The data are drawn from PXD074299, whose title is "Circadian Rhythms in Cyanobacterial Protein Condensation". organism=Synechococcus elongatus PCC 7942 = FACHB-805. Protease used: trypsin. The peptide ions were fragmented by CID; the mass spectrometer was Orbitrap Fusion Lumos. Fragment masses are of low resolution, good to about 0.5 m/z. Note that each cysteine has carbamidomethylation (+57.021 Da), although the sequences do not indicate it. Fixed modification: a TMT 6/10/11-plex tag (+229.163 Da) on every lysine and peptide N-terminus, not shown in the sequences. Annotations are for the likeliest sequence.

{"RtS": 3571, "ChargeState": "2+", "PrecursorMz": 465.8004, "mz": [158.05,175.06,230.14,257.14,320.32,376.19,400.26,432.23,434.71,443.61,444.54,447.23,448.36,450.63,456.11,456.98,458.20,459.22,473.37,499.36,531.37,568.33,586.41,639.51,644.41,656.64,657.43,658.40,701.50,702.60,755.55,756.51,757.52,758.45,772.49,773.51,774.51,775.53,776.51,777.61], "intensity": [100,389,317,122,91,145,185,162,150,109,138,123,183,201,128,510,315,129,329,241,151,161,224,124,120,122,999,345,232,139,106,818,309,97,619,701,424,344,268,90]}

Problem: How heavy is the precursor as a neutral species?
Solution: M = (m/z − 1.00728) × 2 = 929.586 Da.

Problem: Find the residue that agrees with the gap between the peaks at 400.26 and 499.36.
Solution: They sit 99.10 apart, and that matches valine (V) (residue mass 99.07).

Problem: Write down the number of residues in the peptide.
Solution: Its length is 7 residues.

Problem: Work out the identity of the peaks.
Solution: 175.06 is y1, 432.23 is y4, 531.37 is y5, 644.41 is y6, 400.26 is b2, 499.36 is b3, 586.41 is b4, 657.43 is b5, 756.51 is b6, 568.33 is b4-H2O, 639.51 is b5-H2O, 257.14 is y2-NH3 or y5-H2O++, 456.98 is parent-H2O++, 658.40 is b5 iso1, 757.52 is b6 iso1

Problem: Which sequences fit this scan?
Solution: GLVSAVR
Match confidence: secure, 99%
Next best: n/a

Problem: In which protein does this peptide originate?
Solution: Undecaprenyl-diphosphatase (uppP, Q31LS2), residues 79 to 85; number of other genes with the same peptide: 1.

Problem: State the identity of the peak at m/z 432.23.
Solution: The annotation at m/z 432.23 is y4, which stands for the last 4 residues (SAVR), charge 1+.